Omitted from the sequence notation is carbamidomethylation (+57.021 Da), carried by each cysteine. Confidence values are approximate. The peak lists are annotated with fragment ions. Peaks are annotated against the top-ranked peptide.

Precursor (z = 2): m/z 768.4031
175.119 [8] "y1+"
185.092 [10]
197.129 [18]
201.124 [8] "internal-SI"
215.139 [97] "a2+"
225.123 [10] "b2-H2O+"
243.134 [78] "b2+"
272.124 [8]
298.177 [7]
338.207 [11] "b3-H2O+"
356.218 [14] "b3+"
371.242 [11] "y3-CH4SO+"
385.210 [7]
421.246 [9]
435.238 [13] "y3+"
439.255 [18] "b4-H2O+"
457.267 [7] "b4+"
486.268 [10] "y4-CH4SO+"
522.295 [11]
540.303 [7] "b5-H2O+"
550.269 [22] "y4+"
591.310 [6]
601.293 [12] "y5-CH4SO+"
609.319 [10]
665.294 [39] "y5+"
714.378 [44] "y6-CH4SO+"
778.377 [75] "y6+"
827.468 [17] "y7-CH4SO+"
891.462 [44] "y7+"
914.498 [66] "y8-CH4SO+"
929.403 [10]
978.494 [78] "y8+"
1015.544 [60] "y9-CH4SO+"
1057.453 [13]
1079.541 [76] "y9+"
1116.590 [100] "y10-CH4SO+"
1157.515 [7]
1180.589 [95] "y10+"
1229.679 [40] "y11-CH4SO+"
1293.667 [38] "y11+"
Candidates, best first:
* EIITTSIIDDM(ox)LR - secure
PTMs: oxidation on M11; Protein match: Bifunctional lysine-specific demethylase and histidyl-hydroxylase (LOC113505739, A0A7E5WU31); Observed mass: 1534.792 Da; Residues whose order the peaks leave open: E1-I2, M11-L12

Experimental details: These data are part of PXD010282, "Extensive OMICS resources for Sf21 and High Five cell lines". The study's record names Spodoptera frugiperda and Trichoplusia ni. Experimental condition: strain: High Five; material: cells; extract: tryptic peptides, high pH reversed-phase prefractionated; method: MaxQuant Andromeda peak list, HCD FTMS. Proteins were cut into peptides with trypsin. Multiply charged fragments may be listed at their singly charged m/z, since the data were charge-deconvoluted.